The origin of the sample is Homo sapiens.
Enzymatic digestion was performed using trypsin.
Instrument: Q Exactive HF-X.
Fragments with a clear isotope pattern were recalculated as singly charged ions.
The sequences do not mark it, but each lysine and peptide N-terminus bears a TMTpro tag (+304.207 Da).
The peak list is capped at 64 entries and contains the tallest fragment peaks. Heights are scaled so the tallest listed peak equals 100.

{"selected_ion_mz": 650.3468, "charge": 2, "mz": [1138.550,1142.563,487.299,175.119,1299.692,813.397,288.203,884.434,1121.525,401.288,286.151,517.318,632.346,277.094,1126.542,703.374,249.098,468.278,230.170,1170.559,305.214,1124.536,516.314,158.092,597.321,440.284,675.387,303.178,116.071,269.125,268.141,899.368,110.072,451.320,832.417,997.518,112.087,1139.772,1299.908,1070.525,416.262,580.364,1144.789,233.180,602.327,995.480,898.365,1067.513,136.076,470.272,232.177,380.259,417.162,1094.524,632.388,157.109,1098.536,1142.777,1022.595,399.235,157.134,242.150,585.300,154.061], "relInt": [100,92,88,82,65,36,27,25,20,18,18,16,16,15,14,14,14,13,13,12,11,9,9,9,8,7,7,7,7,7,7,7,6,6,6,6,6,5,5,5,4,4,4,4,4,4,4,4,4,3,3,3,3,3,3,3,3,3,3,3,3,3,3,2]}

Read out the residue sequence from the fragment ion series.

The precursor at m/z 650.3468 with charge 2+ has a neutral mass of 1298.679 Da.

From a start of water plus a proton (19.018), the y ions read from the C-terminal end:
y1 175.119: +156.101 = R
y2 303.178: +128.059 = Q
y3 416.262: +113.084 = L/I
y4 487.299: +71.037 = A
y5 602.327: +115.028 = D
y6 703.374: +101.047 = T
y7 832.417: +129.043 = E
MH+ exceeds the last y ion by 467.27, corresponding to Y with the terminal +304.21

b ions: N-terminus first, starting mass one proton (1.007):
b1 468.278: +467.271 = Y with the terminal +304.21
b2 597.321: +129.043 = E
b4 813.397: +216.076 = a gap consistent with C + L/I, or D + T, or E + S
b5 884.434: +71.037 = A
b6 997.518: +113.084 = L/I
Subtracting water and the last b ion from MH+: 284.16 = a gap consistent with Q + R

The match is YETDAIQR (calculated mass 1298.679 Da). Caveat: nothing in these steps tells L from I.

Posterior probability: 99%
Labelled peaks: {"112.087": "immonium R-17", "136.076": "immonium Y", "157.109": "y1-18", "158.092": "y1-17", "175.119": "y1", "286.151": "y2-17", "303.178": "y2", "305.214": "tag ion", "399.235": "y3-17", "416.262": "y3", "417.162": "internal ETDA", "440.284": "a1", "468.278": "b1", "470.272": "y4-17", "487.299": "y4", "585.300": "y5-17", "597.321": "b2", "602.327": "y5", "703.374": "y6", "813.397": "b4", "832.417": "y7", "884.434": "b5", "997.518": "b6", "1299.692": "precursor"}